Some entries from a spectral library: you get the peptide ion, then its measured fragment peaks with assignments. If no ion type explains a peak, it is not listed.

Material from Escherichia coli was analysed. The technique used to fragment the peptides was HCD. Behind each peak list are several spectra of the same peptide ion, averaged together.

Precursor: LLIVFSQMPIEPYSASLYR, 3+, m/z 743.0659
175.119|0.111 "y1"
183.149|0.250 "internal-PI-CO"
185.165|0.048 "internal-IV-CO"
198.087|0.064 "internal-SQ-H2O"
199.181|0.217 "a2"
201.124|0.025 "internal-SL"
209.092|0.027 "internal-EP-H2O"
211.144|0.174 "internal-PI"
213.160|0.047 "internal-IV"
215.139|0.038 "internal-IE-CO"
216.098|0.239 "internal-SQ"
227.103|0.047 "internal-EP"
227.176|0.329 "b2"
233.128|0.194 "internal-PY-CO"
243.134|0.032 "internal-IE"
247.145|0.035 "internal-VF"
261.123|0.074 "internal-PY"
321.156|0.029 "y2-NH3"
326.244|0.031 "internal-LIV"
338.182|0.043 "y2"
340.259|0.148 "b3"
342.185|0.027 "internal-MPI"
345.155|0.037 "internal-FSQ-H2O"
347.138|0.025 "internal-SQM"
348.155|0.033 "internal-PYS"
360.229|0.039 "internal-IVF"
363.166|0.065 "internal-FSQ"
411.333|0.026 "a4"
439.328|0.062 "b4"
451.267|0.031 "y3"
469.740|0.031 "y8-H2O^2"
471.227|0.030 "internal-MPIE"
473.312|0.045 "internal-LIVF"
478.745|0.148 "y8^2"
494.207|0.030 "internal-FSQM"
538.297|0.123 "y4"
586.396|0.039 "b5"
609.335|0.137 "y5"
648.334|0.031 "y11^2"
696.367|0.406 "y6"
783.477|0.031 "b7-H2O"
801.490|0.081 "b7"
859.430|0.226 "y7"
932.529|0.112 "b8"
938.474|0.032 "y8-H2O"
939.464|0.038 "y8-NH3"
956.483|1.000 "y8"
1067.515|0.059 "y9-H2O"
1085.525|0.227 "y9"
1295.663|0.298 "y11"
1426.703|0.029 "y12"
Confidence: near certain, 99%

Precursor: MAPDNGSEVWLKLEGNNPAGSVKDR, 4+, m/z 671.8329
203.087|0.227 "b2"
415.232|0.487 "y8^2"
604.348|0.143 "y5"
621.319|0.454 "y23^4"
621.568|0.531 "y23^4+i"
622.308|0.177 "y12^2"
661.367|1.000 "y6"
678.852|0.233 "y13^2"
732.404|0.368 "y7"
742.901|0.246 "y14^2"
799.443|0.167 "y15^2"
828.089|0.202 "y23^3"
828.417|0.398 "y23^3+i"
829.463|0.600 "y8"
892.483|0.234 "y16^2"
1114.569|0.148 "y11"
Confidence: near certain, 99%

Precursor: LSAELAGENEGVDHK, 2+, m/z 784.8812
110.071|0.125 "imm. H"
129.102|0.196 "y1-H2O"
130.086|0.060 "y1-NH3"
147.113|0.143 "y1"
159.076|0.127 "internal-SA"
173.128|0.104 "a2"
183.113|0.171 "b2-H2O"
201.087|0.195 "internal-AE"
201.123|0.167 "b2"
254.150|0.332 "b3-H2O"
266.160|0.109 "y2-H2O"
270.108|0.052 "internal-SAE-H2O"
272.160|0.133 "b3"
284.171|0.393 "y2"
288.119|0.324 "internal-SAE"
373.207|0.178 "a4"
383.193|0.171 "b4-H2O"
399.197|0.137 "y3"
401.203|0.544 "b4"
486.292|0.103 "a5"
514.287|0.096 "b5"
555.288|0.172 "y5"
584.782|0.134 "y11^2"
684.331|0.098 "y6"
684.823|0.153 "y13^2"
728.341|0.106 "y14^2"
775.876|0.302 "parent-H2O^2"
776.368|0.355 "parent-NH3^2"
798.375|0.199 "y7"
927.408|0.166 "y8"
966.425|0.153 "y9-H2O"
984.439|1.000 "y9"
1037.468|0.130 "y10-H2O"
1055.475|0.935 "y10"
1168.559|0.361 "y11"
1297.600|0.145 "y12"
Confidence: near certain, 99%